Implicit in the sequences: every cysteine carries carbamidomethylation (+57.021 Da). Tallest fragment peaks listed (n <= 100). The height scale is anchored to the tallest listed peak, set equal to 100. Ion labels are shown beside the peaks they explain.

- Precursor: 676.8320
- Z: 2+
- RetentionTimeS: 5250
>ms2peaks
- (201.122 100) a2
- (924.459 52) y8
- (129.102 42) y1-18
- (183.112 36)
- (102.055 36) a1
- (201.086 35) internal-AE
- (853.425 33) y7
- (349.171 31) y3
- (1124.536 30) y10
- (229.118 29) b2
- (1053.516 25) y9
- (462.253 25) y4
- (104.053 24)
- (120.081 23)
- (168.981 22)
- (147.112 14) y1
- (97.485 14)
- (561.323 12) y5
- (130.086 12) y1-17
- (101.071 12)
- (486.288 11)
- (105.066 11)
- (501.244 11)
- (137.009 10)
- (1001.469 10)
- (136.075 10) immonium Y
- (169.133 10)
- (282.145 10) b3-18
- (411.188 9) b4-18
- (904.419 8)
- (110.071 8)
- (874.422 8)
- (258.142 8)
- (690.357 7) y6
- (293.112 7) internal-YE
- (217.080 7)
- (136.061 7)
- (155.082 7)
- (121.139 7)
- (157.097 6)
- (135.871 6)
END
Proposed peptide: EVAEAYEVLSDK
Confidence: firm, 99%
Mods: none; Formula: C59H93N13O23; Precursor mass error: -0.9 ppm; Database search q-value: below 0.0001; Precursor neutral mass: 1351.649 Da

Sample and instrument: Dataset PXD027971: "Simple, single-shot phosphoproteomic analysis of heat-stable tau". The study covers Macaca mulatta and Rattus norvegicus. Experimental condition: material: dorsolateral prefrontal cortex; time: 7 years of age; age group: young; extract: heat-stable fraction, total lysate (unenriched). Protein digestion was performed with trypsin. The measurements were made on Q Exactive.